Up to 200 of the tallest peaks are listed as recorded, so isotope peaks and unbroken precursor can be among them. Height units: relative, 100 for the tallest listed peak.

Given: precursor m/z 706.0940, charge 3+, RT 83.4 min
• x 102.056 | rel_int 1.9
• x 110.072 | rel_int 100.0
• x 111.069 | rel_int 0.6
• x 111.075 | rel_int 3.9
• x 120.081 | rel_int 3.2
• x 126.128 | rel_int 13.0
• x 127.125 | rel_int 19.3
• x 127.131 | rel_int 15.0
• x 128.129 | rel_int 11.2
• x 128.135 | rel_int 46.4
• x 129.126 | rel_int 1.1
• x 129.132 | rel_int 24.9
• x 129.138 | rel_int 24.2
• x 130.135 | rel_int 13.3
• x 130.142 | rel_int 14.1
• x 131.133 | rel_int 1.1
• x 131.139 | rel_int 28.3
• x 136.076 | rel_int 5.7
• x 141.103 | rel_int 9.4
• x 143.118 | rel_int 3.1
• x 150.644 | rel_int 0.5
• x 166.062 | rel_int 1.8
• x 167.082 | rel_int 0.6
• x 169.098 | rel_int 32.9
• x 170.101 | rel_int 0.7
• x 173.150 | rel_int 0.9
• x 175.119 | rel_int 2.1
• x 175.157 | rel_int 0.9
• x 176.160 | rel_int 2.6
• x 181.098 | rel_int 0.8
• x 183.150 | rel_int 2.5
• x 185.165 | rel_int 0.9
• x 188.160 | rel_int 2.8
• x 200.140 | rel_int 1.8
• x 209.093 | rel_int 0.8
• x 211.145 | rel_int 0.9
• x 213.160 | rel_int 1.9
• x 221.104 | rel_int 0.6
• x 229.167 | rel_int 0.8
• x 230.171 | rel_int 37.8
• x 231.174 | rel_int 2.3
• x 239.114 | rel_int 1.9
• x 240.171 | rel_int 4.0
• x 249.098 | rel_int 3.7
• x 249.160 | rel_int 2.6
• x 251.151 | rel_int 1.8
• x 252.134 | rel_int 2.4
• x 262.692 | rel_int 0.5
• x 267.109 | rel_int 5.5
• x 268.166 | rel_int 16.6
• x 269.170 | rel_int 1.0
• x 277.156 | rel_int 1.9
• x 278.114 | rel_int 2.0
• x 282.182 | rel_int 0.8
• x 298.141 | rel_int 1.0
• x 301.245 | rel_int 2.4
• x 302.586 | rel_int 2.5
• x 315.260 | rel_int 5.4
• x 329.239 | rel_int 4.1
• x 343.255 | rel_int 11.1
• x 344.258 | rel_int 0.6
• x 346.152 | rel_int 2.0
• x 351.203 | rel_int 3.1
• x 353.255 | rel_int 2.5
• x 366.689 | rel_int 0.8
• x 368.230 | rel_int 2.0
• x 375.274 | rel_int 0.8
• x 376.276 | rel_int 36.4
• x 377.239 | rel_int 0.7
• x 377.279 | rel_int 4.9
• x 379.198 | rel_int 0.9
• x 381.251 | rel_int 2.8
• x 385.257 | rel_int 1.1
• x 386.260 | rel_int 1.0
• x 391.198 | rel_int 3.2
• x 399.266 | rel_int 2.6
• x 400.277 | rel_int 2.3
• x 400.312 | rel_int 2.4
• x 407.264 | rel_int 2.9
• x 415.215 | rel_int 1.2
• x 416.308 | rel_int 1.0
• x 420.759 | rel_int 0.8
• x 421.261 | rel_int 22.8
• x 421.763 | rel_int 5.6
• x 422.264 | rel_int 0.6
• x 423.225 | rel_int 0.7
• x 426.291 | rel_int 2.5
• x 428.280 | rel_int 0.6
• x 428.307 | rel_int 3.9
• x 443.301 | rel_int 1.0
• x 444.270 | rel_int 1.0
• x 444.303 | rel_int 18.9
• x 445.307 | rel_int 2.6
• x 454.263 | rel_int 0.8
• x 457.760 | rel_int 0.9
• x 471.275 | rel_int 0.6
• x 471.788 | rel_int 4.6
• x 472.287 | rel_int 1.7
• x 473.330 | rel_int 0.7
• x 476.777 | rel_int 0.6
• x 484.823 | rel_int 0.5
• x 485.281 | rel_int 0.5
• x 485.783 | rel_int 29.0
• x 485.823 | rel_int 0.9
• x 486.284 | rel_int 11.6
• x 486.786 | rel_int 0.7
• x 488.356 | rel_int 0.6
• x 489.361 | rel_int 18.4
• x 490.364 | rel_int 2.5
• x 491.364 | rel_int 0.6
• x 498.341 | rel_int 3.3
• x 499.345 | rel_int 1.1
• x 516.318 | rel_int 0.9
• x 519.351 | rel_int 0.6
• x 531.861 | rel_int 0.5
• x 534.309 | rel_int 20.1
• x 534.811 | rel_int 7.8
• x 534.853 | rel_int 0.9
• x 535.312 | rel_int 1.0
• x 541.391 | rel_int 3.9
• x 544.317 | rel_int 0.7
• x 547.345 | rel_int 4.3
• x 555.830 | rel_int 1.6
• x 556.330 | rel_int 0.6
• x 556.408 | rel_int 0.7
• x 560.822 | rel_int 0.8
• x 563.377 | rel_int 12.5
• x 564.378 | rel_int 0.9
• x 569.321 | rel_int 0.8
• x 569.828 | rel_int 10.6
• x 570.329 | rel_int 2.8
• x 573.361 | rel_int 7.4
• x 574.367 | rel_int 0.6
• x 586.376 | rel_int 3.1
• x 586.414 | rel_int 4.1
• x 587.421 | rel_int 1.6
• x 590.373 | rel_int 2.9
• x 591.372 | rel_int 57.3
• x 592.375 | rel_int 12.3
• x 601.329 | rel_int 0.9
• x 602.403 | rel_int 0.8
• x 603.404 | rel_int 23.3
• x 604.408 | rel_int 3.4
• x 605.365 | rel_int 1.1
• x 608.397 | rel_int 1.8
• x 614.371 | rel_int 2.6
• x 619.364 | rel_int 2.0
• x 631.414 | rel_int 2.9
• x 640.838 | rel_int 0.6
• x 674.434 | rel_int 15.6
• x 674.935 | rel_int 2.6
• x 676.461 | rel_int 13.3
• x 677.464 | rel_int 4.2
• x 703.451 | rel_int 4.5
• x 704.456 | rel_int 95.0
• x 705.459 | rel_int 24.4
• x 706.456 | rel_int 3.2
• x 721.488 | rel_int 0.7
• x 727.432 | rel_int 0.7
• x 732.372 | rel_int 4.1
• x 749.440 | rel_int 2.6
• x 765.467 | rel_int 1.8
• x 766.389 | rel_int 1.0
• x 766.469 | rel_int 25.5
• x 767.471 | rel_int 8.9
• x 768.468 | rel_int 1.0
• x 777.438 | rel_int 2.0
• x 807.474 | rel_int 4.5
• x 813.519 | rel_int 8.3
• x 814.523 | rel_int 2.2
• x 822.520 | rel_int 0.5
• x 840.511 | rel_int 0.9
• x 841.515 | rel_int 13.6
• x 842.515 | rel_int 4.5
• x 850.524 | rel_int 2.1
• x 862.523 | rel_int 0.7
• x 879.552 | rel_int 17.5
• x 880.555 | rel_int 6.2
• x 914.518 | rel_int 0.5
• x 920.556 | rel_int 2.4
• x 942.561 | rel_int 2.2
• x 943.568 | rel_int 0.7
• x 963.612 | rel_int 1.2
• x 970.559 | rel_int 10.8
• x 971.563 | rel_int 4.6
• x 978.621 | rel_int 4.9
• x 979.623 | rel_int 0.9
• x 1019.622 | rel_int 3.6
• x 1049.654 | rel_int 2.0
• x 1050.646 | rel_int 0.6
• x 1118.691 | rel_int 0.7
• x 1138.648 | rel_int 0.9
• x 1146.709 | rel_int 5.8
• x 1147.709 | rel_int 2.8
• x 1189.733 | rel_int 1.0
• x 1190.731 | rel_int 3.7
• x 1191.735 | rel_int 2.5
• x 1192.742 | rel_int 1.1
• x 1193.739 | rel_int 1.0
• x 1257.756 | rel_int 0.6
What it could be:
  (tmt)-LTFLHEPAVLYNLK(tmt), almost certain
Calculated monoisotopic mass: 2115.2498 Da
Error: +4.9 ppm
Intensity explained: 85%
Bonds covered: 13 of 13
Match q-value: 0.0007
Order not shown by the fragments: none
Annotation: 102.06: immonium E, 110.07: immonium H, 111.08: immonium H isotope, 120.08: immonium F, 126.13: tag reporter, 127.13: tag reporter, 127.13: tag reporter, 128.13: tag reporter, 128.14: tag reporter, 129.13: tag reporter, 129.13: tag reporter, 129.14: tag reporter, 130.14: tag reporter, 130.14: tag reporter, 131.13: tag reporter, 131.14: tag reporter, 136.08: immonium Y, 141.10: internal PA-CO, 169.10: internal PA, 170.10: internal PA isotope, 185.17: internal VL-CO, 213.16: internal VL, 230.17: tag ion, 231.17: tag ion isotope, 239.11: internal HE-CO, 249.10: internal HE-H2O, 249.16: internal LY-CO, 251.15: internal LH, 267.11: internal HE, 268.17: internal PAV, 269.17: internal PAV isotope, 277.16: internal LY, 278.11: internal YN, 298.14: internal EPA, 315.26: a1, 343.26: b1, 344.26: b1 isotope, 376.28: y1, 377.28: y1 isotope, 381.25: internal PAVL, 391.20: internal LYN, 416.31: a2, 421.26: b5++, 421.76: b5++ isotope, 422.26: b5++ 2nd isotope, 426.29: b2-H2O, 444.30: b2, 445.31: b2 isotope, 476.78: b6-H2O++, 485.78: b6++, 486.28: b6++ isotope, 486.79: b6++ 2nd isotope, 489.36: y2, 490.36: y2 isotope, 491.36: y2 2nd isotope, 534.31: b7++, 534.81: b7++ isotope, 535.31: b7++ 2nd isotope, 544.32: internal PAVLY, 560.82: b8-H2O++, 563.38: a3, 564.38: a3 isotope, 569.83: b8++, 570.33: b8++ isotope, 573.36: b3-H2O, 574.37: b3-H2O isotope, 586.38: y3-NH3, 591.37: b3, 592.38: b3 isotope, 603.40: y3, 604.41: y3 isotope, 619.36: b9++, 676.46: a4, 677.46: a4 isotope, 704.46: b4, 705.46: b4 isotope, 749.44: y4-NH3, 766.47: y4, 767.47: y4 isotope, 768.47: y4 2nd isotope, 813.52: a5, 814.52: a5 isotope, 841.52: b5, 842.52: b5 isotope, 862.52: y5-NH3, 879.55: y5, 880.56: y5 isotope, 942.56: a6, 943.57: a6 isotope, 970.56: b6, 971.56: b6 isotope, 978.62: y6, 979.62: y6 isotope, 1049.65: y7, 1138.65: b8, 1146.71: y8, 1147.71: y8 isotope

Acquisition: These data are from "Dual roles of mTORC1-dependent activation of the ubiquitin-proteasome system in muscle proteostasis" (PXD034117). The sample derives from Mus musculus. Sample conditions: material: skeletal muscle. The peptides come from proteins digested with trypsin. Measurements were performed with Q Exactive HF as the instrument.